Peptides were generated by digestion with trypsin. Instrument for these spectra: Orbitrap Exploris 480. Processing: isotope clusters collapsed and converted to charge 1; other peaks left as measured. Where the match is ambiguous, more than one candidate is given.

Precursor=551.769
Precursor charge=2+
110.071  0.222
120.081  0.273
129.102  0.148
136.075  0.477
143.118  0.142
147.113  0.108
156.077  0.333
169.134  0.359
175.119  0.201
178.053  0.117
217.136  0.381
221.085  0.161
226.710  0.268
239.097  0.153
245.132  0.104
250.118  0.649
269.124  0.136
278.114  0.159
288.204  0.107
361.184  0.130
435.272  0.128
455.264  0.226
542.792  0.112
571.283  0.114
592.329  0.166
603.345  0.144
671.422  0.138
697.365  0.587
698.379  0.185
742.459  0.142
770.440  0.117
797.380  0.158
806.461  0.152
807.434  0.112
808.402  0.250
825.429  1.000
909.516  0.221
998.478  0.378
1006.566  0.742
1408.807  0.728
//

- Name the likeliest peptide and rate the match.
  NYQFDFLR - confident, 99%

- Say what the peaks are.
  120.081 is imm(F), 136.075 is imm(Y), 175.119 is y1, 250.118 is a2, 278.114 is b2, 288.204 is y2, 435.272 is y3, 697.365 is y5, 808.402 is y6-NH3, 825.429 is y6

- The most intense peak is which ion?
  m/z 825.429 corresponds to y6, i.e. the last 6 residues (QFDFLR), charge 1+.